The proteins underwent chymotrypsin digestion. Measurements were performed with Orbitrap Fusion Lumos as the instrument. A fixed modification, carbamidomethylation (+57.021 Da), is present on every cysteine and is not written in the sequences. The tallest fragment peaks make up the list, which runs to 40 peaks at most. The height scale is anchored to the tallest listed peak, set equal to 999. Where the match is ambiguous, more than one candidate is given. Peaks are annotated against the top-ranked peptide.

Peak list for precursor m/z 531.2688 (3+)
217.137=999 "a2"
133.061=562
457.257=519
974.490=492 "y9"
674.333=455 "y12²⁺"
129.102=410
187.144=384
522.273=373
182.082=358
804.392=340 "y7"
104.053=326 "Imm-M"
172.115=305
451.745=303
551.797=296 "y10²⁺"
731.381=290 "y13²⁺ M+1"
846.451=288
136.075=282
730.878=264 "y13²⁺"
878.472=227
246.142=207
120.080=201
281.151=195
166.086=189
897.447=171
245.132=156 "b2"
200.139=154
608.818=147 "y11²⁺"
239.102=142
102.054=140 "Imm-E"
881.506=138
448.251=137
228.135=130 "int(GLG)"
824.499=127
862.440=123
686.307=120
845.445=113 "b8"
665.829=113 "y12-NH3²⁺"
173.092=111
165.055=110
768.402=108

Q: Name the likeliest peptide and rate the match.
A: MIMNKGLGSNERLE (prob. 0.99)

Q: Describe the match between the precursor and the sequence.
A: The expected m/z is 531.2692, making the error -0.8 ppm.

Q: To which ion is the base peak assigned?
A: The identity of the m/z 217.137 peak is a2: the first 2 residues (MI), charge 1+, minus CO.